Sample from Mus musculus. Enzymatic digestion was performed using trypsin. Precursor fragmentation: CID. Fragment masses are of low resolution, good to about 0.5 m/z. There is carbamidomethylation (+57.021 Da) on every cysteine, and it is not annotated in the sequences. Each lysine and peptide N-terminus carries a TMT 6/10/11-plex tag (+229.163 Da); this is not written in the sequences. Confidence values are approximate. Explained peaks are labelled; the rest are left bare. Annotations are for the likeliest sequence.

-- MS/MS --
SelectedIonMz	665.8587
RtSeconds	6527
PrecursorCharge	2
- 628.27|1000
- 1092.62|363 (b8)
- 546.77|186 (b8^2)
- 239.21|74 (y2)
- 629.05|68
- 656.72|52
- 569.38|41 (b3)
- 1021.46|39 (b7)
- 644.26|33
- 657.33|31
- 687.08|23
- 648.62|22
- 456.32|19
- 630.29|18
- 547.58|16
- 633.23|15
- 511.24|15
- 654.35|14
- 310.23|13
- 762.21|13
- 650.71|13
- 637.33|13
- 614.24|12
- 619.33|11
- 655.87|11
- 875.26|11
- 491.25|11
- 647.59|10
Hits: {"LIISSDYAYG": 0.99}
Modifications: only the fixed ones
Chemical formula: C59[13C]4H96N11[15N]O19
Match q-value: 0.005
Source protein: Peptidyl-prolyl cis-trans isomerase FKBP1A (Fkbp1a, P26883)
Location: 75-84
Peptide ends: one end was not made by the enzyme